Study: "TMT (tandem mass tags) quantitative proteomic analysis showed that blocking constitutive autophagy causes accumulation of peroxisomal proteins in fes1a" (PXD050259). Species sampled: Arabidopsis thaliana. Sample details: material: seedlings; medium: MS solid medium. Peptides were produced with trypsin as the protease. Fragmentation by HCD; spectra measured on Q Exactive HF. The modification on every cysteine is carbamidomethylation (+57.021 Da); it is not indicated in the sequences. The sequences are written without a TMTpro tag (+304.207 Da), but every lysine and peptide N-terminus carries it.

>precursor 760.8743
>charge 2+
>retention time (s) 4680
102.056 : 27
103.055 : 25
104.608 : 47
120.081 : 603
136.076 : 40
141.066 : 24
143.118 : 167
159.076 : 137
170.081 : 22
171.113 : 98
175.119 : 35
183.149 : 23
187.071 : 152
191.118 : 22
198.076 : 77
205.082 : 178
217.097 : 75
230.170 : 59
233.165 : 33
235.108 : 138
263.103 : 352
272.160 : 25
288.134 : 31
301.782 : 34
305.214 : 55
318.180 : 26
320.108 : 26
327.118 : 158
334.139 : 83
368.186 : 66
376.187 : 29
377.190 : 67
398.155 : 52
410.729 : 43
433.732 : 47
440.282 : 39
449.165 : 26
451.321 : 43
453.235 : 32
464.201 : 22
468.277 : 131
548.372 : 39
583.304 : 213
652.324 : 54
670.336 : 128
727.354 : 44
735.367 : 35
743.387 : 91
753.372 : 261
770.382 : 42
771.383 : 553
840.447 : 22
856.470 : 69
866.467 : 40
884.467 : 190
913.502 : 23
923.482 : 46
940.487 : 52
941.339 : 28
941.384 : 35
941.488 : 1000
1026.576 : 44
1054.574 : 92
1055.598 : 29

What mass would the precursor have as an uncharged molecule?
Taking the proton mass 1.00728 off the m/z and then multiplying by 2 gives 1519.734 Da.

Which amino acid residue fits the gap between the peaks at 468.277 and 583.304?
Observed difference: 115.027. Matching residue: aspartate (D). Residue mass: 115.027.

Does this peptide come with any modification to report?
The answer is no.

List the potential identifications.
YDSTLGIFDAD [0.99]

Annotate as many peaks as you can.
m/z 120.081: F immonium
m/z 136.076: Y immonium
m/z 143.118: int LG-CO
m/z 171.113: int LG
m/z 187.071: y2-H2O
m/z 205.082: y2
m/z 235.108: int FD-CO
m/z 263.103: int FD
m/z 272.160: int TLG
m/z 305.214: intact tag
m/z 318.180: int GIF
m/z 320.108: y3
m/z 334.139: int FDA
m/z 376.187: int IFD
m/z 440.282: a1
m/z 449.165: y4-H2O
m/z 468.277: b1
m/z 583.304: b2
m/z 652.324: b3-H2O
m/z 670.336: b3
m/z 743.387: a4
m/z 753.372: b4-H2O
m/z 771.383: b4
m/z 856.470: a5
m/z 884.467: b5
m/z 923.482: b6-H2O
m/z 941.488: b6
m/z 1026.576: a7
m/z 1054.574: b7